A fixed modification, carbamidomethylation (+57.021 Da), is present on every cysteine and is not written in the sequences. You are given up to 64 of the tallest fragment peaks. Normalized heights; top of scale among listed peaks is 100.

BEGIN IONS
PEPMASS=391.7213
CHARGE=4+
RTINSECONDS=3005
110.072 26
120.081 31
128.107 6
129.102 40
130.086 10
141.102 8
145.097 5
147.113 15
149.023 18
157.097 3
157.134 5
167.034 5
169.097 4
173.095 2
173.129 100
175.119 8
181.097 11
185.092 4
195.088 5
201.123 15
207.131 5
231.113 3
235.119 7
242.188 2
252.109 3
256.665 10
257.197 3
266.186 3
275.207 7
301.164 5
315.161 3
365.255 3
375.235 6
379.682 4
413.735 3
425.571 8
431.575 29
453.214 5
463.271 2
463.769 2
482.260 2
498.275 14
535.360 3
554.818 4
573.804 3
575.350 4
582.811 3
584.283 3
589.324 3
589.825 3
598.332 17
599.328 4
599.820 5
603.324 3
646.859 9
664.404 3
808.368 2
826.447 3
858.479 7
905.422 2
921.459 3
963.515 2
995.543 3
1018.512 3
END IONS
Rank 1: SLAPSIHGHEFIKK
Est. probability: 0.99
Other possibilities: n/a
Formula: C72H114N20O19
Calculated mass: 1562.8569 Da
Cleavages seen: 10 of 13
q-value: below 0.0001
Order not fixed by the main ion series: S1-L2, G8-H9, F11-I12
Peaks accounted for: 173.129 a2 | 129.102 y1-18 | 120.081 F immonium | 431.575 y11^3 | 110.072 H immonium | 598.332 y10^2 | 201.123 b2 | 147.113 y1 | 498.275 y8^2 | 130.086 y1-17 | 646.859 y11^2 | 141.102 internal AP-28 | 858.479 y7 | 275.207 y2 | 195.088 internal HG | 169.097 internal AP | 554.818 y9^2 | 185.092 internal PS | 535.360 y4 | 664.404 y5 | 157.097 internal PS-28 | 995.543 y8 | 589.825 y10-17^2 | 257.197 y2-18 | 589.324 y10-18^2 | 242.188 internal IK

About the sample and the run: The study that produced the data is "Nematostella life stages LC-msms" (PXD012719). The sample is from Nematostella vectensis. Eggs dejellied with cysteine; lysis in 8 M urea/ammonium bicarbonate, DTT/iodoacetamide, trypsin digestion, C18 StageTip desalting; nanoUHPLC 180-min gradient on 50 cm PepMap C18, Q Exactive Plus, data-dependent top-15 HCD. Digestion: trypsin. The fragments were produced by HCD.